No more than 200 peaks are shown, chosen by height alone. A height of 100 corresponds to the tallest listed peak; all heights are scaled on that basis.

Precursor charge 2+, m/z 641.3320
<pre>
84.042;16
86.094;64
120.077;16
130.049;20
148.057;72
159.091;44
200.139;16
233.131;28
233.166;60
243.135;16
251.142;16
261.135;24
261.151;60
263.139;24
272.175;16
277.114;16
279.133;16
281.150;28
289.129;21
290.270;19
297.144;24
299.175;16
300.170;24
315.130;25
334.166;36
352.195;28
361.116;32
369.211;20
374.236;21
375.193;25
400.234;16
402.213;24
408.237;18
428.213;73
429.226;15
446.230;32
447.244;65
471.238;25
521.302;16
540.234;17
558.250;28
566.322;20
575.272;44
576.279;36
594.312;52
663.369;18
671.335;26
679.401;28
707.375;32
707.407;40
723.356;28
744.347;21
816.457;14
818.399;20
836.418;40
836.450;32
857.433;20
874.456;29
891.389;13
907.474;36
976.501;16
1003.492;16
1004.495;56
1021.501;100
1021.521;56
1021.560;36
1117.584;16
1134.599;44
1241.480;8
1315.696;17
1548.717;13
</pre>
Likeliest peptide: FLWFIEANIE, 90%
Mass error: +4.1 ppm
Share of listed intensity explained: 54%
Bonds covered: 8 of 9
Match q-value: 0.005
Source protein: DNA protection during starvation protein (dps, A6T6Q6)
Position in protein: 158-167
Species: Klebsiella pneumoniae
Order taken from the database: F1-L2
Fragment ions: 86.094 is Imm-L/I | 130.049 is y1-H2O | 159.091 is Imm-W | 233.166 is a2 | 243.135 is y2-H2O | 261.151 is y2 | 299.175 is internal ANI | 300.170 is internal LW | 315.130 is internal EAN | 375.193 is y3 | 428.213 is y4-H2O | 429.226 is b3-H2O | 446.230 is y4 | 447.244 is b3 | 558.250 is y5-NH3 | 575.272 is y5 | 594.312 is b4 | 671.335 is y6-NH3 | 679.401 is a5 | 707.407 is b5 | 818.399 is y7-NH3 | 836.450 is b6 | 907.474 is b7 | 1003.492 is b8-H2O | 1004.495 is b8-NH3 | 1021.501 is y8 | 1021.521 is b8 | 1117.584 is b9-NH3 | 1134.599 is b9

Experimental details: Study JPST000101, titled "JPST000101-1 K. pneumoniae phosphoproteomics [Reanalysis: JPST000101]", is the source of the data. The specimen is from Klebsiella pneumoniae. Conditions of this sample: extract: phosphopeptide enrichment. The digest was prepared with trypsin. Mass spectrometer: TripleTOF 5600.